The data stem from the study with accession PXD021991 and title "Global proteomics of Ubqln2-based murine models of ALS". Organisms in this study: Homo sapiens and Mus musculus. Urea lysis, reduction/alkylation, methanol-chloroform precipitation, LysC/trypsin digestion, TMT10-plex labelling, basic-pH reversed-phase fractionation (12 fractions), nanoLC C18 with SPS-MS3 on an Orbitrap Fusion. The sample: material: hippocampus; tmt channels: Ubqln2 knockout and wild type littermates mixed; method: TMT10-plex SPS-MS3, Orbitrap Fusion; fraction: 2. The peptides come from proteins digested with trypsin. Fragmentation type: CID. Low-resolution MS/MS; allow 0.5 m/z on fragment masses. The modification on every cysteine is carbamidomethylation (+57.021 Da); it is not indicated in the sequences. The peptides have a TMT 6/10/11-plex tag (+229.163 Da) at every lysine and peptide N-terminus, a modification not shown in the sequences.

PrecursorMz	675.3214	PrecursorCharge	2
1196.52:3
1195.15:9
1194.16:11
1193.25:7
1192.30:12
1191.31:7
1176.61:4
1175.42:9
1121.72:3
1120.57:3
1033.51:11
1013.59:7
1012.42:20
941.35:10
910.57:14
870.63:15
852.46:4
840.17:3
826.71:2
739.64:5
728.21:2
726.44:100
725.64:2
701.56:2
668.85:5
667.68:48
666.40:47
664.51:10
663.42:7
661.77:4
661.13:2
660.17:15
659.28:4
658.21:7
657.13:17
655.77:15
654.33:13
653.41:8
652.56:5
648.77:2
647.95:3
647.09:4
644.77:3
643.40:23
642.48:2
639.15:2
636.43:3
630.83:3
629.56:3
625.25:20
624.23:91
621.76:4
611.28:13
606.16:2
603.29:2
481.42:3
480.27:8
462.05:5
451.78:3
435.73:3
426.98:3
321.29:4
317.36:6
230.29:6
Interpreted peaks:
317.36 → b1
321.29 → y2-NH3
480.27 → y4 or b2
606.16 → y6-H2O
611.28 → b3
624.23 → y6
625.25 → y6 13C
666.40 → precursor-H2O^2
726.44 → b4
870.63 → y8 or b6
941.35 → b7
1012.42 → b8
1013.59 → b8 13C
1033.51 → y9
1175.42 → b9
1176.61 → b9 13C
Proposed sequence: SYMDGSAAYR
Estimated probability: 99%
PTMs: only the fixed ones
Molecular formula: C55[13C]4H89N14[15N]O19S
Monoisotopic mass: 1348.6284 Da
Mass error: -0.1 ppm
Intensity explained: 53%
Cleavages seen: 6 of 9
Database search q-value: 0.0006
Precursor neutral mass: 1348.628 Da